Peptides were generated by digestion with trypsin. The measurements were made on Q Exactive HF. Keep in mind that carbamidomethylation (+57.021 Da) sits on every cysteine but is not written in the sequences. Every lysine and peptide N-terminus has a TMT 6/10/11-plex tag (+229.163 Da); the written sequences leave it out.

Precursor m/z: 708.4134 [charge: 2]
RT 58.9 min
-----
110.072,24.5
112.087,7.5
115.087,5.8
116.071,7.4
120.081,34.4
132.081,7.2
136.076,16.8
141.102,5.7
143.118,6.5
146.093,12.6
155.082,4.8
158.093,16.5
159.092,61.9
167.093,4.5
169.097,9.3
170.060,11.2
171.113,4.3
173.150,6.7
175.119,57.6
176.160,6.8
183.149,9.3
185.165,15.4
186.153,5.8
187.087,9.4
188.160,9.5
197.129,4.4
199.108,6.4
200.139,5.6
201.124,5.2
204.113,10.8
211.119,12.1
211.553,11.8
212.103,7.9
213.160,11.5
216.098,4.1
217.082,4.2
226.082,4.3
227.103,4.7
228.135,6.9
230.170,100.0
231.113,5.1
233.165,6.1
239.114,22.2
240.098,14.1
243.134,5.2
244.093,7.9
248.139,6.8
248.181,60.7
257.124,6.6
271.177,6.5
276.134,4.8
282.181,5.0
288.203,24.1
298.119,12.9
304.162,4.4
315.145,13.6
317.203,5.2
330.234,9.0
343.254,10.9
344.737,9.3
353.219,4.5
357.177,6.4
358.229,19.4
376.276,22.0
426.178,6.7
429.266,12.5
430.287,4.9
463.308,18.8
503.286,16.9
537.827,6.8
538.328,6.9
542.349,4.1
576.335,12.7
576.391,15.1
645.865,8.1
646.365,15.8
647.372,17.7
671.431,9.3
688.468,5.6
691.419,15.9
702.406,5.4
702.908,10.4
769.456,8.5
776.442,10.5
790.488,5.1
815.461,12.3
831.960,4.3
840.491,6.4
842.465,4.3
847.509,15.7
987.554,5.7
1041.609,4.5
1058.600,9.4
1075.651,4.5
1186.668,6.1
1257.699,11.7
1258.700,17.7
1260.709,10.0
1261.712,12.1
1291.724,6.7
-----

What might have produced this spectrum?
1. QAFAPAIAELR (99%)

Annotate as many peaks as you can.
112.087 = imm(R-NH3); 120.081 = imm(F); 158.093 = y1-NH3; 175.119 = y1; 230.170 = whole tag; 271.177 = y2-NH3; 282.181 = internal PAI; 288.203 = y2; 330.234 = a1; 353.219 = internal APAI; 358.229 = b1; 429.266 = b2; 576.335 = b3; 647.372 = b4; 769.456 = y7; 815.461 = b6; 840.491 = y8; 987.554 = y9; 1058.600 = y10